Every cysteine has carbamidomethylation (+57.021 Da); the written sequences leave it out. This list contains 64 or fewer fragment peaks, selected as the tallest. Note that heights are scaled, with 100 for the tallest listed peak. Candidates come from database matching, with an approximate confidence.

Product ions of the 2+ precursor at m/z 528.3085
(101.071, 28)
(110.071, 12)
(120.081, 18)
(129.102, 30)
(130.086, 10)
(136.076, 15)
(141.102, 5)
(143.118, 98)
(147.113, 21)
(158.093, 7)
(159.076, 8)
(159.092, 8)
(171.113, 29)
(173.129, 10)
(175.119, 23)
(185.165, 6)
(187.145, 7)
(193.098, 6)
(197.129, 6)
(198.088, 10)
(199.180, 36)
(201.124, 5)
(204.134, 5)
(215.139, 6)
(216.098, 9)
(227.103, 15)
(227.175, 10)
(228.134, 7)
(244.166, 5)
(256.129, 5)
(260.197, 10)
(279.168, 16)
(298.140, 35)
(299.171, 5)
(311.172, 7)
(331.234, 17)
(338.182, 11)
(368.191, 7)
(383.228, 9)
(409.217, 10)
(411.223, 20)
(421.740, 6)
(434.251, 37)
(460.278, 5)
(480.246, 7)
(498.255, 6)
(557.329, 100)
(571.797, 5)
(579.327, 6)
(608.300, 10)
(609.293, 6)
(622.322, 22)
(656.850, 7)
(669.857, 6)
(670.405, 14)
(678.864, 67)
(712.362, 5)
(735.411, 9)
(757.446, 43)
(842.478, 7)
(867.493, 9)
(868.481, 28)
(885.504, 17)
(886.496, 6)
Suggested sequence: AVQSLPEALK
How sure: confident
Close rivals: -
Modifications: none
Share of listed intensity explained: 60%
Source protein: Sulfotransferase (CHST4, A0A3Q2HU28)
Residues: 262-271
Observed mass: 1054.602 Da
Marked peaks: y1+ (147.113); y2+ (260.197); y3+ (331.234); y4+ (460.278); y5+ (557.329); y5++ (279.168); y7+ (757.446); y8+ (885.504); b2+ (171.113); b3+ (299.171); y1-H2O+ (129.102); y1-NH3+ (130.086); y8-H2O+ (867.493); y8-NH3+ (868.481); y8-H2O++ (434.251); b4-H2O+ (368.191); a2+ (143.118); int SL-CO (173.129); int QS-H2O (198.088); int SL (201.124); int QS (216.098); int PE (227.103); int VQ (228.134); int PEA (298.140); int LPEA (411.223); imm Q (101.071)

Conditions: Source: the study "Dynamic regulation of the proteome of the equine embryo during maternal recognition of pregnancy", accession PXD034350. Organism of origin: Equus caballus. Proteins were cut into peptides with trypsin. Instrument used: Q Exactive HF. Fragmentation used: HCD.